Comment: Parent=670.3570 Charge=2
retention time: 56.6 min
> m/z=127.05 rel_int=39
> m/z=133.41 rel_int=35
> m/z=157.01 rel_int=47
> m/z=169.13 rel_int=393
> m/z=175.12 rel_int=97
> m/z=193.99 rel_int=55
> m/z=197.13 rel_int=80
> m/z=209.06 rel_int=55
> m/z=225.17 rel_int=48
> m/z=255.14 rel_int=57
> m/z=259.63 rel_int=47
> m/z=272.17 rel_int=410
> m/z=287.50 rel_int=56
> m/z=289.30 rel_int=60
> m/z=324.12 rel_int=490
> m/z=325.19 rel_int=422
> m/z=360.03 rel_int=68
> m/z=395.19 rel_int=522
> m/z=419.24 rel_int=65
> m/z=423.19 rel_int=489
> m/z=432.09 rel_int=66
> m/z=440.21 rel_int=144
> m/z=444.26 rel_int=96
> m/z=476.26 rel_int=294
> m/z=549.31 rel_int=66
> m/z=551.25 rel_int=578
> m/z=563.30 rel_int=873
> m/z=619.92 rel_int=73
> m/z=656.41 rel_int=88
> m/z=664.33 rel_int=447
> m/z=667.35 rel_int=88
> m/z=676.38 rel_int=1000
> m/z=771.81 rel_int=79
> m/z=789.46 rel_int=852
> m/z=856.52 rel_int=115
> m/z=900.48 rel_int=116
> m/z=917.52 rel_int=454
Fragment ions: 175.12: y1 +R, 272.17: y2 +P, 419.24: y3 +F, 476.26: y4 +G, 563.30: y5 +S, 676.38: y6 +L, 789.46: y7 +L, 917.52: y8 +Q, 324.12: b3 +[Gln->pyro-Glu]-QDP, 423.19: b4 +V, 551.25: b5 +Q, 664.33: b6 +L, 255.14: y2-NH3, 209.06: b2-H2O, 395.19: a4, 169.13: int PV-CO, 197.13: int PV, 325.19: int PVQ, 440.21: int DPVQ
Putative peptide: [Gln->pyro-Glu]-QDPVQLLSGFPR [99%]
Mods: cyclisation to pyroglutamate on the N-terminus | Molecular formula: C61H94N16O18 | Calculated mass: 1338.6932 Da | Precursor mass error: +4.7 ppm | Explained intensity: 86% | Observed mass: 1338.699 Da | Residues the ladder does not order: Q1-P3

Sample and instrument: Derived from Homo sapiens. Fragmented by HCD.